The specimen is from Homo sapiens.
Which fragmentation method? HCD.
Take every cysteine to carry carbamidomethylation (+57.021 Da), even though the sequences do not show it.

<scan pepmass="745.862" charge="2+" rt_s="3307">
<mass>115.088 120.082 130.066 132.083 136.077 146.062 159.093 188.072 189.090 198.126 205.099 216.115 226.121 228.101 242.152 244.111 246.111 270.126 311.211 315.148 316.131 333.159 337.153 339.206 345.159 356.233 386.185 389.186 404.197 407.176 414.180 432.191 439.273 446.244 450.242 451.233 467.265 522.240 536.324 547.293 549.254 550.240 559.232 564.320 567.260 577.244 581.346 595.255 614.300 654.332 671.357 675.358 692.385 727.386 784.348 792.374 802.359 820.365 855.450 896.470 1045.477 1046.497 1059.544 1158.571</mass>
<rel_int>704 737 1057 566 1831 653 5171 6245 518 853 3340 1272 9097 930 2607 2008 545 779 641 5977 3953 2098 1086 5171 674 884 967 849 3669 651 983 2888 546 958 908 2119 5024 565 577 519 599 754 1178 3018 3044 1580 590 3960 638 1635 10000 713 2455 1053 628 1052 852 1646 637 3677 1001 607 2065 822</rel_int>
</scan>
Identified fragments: 205.099 -> y1; 333.159 -> y2; 446.244 -> y3; 671.357 -> y5; 896.470 -> y7; 1059.544 -> y8; 189.090 -> b2; 246.111 -> b3; 432.191 -> b4; 595.255 -> b5; 820.365 -> b7; 1045.477 -> b9; 1158.571 -> b10; 315.148 -> y2-18; 316.131 -> y2-17; 654.332 -> y5-17; 228.101 -> b3-18; 414.180 -> b4-18; 577.244 -> b5-18; 802.359 -> b7-18; 404.197 -> a4; 567.260 -> a5; 792.374 -> a7; 198.126 -> int PQ-28; 216.115 -> int GW-28; 226.121 -> int PQ; 242.152 -> int QI; 244.111 -> int GW; 339.206 -> int PQI; 345.159 -> int TGW; 389.186 -> int YPQ; 407.176 -> int GWY; 451.233 -> int PQPQ; 467.265 -> int QPQI; 564.320 -> int PQPQI; 136.077 -> Imm-Y; 159.093 -> Imm-W
Assignment: STGWYPQPQIQW - firm, 99%
Modified residues: none
Molecular formula: C71H95N17O19
Explained intensity: 78%
Neutral mass: 1489.709 Da
Order taken from the database: S1-T2, P6-Q7, P8-Q9